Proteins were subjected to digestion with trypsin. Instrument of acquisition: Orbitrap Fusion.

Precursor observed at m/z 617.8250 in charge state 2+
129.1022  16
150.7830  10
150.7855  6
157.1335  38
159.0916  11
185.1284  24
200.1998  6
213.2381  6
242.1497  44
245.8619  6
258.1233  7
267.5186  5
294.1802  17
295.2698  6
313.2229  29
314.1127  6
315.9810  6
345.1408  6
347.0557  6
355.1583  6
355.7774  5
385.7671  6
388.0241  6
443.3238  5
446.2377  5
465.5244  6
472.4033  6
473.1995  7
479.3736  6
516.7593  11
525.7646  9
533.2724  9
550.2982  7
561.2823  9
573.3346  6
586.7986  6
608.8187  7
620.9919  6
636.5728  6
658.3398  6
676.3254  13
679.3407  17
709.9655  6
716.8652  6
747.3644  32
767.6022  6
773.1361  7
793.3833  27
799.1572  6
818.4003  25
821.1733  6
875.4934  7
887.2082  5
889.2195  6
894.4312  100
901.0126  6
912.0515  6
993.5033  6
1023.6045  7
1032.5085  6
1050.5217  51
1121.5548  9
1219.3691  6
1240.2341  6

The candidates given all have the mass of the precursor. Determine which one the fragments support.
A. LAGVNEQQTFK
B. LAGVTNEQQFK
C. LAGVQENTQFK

Answer: B (LAGVTNEQQFK).

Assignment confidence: 99%
Fragment ions: 129.10 [y1-H2O], 157.13 [a2], 185.13 [b2], 242.15 [b3], 294.18 [y2], 345.14 [internal-TNE], 473.20 [internal-TNEQ], 516.76 [y9-H2O++], 525.76 [y9++], 533.27 [y4-NH3], 550.30 [y4], 561.28 [y10++], 608.82 [parent-H2O++], 679.34 [y5], 793.38 [y6], 894.43 [y7], 993.50 [y8], 1032.51 [y9-H2O], 1050.52 [y9], 1121.55 [y10]
Another precursor seems to contribute: TGAWAATEAEAR (2+, m/z 617.29): 446.24 [y4], 676.33 [y6], 747.36 [y7], 818.40 [y8]